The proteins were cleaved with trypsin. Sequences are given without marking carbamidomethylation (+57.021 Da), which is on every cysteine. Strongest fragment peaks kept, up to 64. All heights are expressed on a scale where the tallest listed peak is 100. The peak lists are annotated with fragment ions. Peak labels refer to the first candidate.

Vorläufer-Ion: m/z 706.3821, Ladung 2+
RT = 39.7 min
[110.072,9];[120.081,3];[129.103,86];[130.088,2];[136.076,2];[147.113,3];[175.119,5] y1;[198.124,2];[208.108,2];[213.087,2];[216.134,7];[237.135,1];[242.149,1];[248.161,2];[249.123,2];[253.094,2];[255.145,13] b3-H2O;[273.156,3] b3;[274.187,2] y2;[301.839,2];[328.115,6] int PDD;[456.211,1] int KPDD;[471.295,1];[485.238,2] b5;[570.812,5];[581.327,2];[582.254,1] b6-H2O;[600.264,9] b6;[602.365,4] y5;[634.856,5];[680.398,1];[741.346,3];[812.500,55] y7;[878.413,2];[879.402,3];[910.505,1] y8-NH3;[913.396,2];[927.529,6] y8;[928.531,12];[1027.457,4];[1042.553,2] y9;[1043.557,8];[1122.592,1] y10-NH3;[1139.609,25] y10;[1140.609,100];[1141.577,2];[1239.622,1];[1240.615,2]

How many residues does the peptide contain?
The peptide is 13 residues long.

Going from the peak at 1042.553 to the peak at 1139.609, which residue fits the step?
gap=97.056; residue=proline (P); residue mass=97.053

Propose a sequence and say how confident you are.
* GSKPDDPLSQIVR (99%)

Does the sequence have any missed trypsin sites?
Missed sites: 0.

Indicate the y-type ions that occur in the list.
y1, y2, y5, y7, y8, y9 and y10.

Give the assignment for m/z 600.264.
m/z 600.264 = b6; the first 6 residues (GSKPDD), charge 1+.

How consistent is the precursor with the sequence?
By calculation the m/z is 706.3806, which means an error of +2.1 ppm.